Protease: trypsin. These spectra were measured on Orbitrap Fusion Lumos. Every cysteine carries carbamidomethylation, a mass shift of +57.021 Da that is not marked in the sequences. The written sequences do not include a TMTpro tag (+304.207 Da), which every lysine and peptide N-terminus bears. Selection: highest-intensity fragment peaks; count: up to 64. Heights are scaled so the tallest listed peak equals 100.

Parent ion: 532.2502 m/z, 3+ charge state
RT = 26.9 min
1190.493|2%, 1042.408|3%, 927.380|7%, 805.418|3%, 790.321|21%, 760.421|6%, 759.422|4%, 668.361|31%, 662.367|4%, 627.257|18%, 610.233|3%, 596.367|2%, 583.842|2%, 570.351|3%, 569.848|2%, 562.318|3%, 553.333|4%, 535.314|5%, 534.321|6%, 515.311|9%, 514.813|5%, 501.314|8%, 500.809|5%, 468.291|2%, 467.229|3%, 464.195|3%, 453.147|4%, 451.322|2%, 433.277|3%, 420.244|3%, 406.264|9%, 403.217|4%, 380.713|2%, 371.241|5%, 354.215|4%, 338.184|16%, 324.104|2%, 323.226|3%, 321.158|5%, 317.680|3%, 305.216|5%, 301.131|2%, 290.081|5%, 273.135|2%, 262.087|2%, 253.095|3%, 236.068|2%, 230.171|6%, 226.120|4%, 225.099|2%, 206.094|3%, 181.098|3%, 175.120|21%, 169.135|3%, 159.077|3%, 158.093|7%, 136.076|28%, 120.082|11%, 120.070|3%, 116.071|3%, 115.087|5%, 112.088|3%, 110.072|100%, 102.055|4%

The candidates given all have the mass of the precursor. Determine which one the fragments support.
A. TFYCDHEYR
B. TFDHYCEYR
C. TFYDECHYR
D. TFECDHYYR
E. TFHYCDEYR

TFDHYCEYR, choice B. Tally of matched b and y ions: 6 for A, 13 for B, 5 for C, 5 for D and 6 for E.

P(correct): 0.99
Peak identities: Imm-E at 102.055, Imm-H at 110.072, Imm-R-NH3 at 112.088, Imm-F at 120.082, Imm-Y at 136.076, y1-NH3 at 158.093, y1 at 175.120, DH-CO internal at 225.099, DH internal at 253.095, CE-CO internal at 262.087, HY-CO internal at 273.135, CE internal at 290.081, HY internal at 301.131, tag ion at 305.216, y2-NH3 at 321.158, YC internal at 324.104, y2 at 338.184, b4²⁺ at 403.217, b1 at 406.264, YCE internal at 453.147, y6²⁺ at 464.195, y3 at 467.229, b2 at 553.333, y4-NH3 at 610.233, y4 at 627.257, b3 at 668.361, y5 at 790.321, b4 at 805.418, y6 at 927.380, y7 at 1042.408